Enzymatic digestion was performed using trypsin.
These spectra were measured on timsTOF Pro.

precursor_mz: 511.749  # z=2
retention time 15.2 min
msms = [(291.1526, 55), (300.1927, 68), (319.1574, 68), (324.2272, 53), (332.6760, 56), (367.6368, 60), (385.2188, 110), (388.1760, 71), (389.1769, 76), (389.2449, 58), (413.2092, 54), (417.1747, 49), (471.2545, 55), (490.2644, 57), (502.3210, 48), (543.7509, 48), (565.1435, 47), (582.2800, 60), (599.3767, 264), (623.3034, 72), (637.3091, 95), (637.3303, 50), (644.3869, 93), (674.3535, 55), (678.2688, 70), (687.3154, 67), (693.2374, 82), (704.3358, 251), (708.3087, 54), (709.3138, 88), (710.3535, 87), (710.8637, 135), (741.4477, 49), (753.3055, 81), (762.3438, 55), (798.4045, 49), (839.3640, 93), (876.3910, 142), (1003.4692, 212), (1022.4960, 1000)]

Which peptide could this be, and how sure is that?
RIDFGDGDK
Estimated confidence: 98%

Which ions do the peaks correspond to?
y3 at 319.1574, b3 at 385.2188, b6-17 at 687.3154, b6 at 704.3358, y7 at 753.3055, b8 at 876.3910, precursor at 1022.4960

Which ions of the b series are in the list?
b3, b6 and b8.

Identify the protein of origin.
Saccharopine dehydrogenase NADP binding domain-containing protein (BruAb2_1086, Q576H5), residues 196 to 204.

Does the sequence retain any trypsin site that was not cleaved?
Uncut after R1; total 1.

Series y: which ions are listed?
y3 and y7.